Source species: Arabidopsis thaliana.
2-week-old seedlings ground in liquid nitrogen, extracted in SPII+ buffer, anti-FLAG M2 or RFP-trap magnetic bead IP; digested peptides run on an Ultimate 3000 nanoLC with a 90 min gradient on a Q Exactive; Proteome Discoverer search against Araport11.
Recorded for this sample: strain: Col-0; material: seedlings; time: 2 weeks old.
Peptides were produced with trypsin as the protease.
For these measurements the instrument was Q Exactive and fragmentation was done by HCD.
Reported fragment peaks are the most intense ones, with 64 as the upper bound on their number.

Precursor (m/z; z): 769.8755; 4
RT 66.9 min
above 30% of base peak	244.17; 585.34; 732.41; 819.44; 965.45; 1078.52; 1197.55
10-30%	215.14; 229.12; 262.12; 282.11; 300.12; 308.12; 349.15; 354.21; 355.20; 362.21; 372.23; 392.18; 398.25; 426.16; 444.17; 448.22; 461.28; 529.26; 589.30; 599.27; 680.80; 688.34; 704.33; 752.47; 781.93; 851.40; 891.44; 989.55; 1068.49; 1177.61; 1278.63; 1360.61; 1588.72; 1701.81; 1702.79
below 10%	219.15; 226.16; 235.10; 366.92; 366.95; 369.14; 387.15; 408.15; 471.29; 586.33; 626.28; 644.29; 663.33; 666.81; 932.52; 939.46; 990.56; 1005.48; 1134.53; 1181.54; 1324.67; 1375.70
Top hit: SGYFNEKLEEYVEIPSDSGISFNVQPK (prob. 0.99)
Calculated monoisotopic mass: 3075.4713 Da; Share of listed intensity explained: 61%; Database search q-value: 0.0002; Stretches of unproven order: S1-Y3, F4-L8, V12-E13, S16-S18, P26-K27
Peak identities:
mz,ion
226.16,y2-18
229.12,internal VE
244.17,y2
262.12,internal FN
282.11,internal PSD-18
300.12,internal PSD
308.12,b3
349.15,internal SFN
354.21,y3-18
355.20,y3-17
372.23,y3
387.15,internal PSDS
392.18,internal EYV
444.17,internal PSDSG
448.22,internal SFNV
471.29,y4
585.34,y5
599.27,b10^2
680.80,b11^2
688.34,y13^2
732.41,y6
819.44,y7
851.40,b14^2
932.52,y8
939.46,b8
989.55,y9
1068.49,b9
1197.55,b10
1278.63,y12
1360.61,b11
1375.70,y13
1588.72,b13
1701.81,b14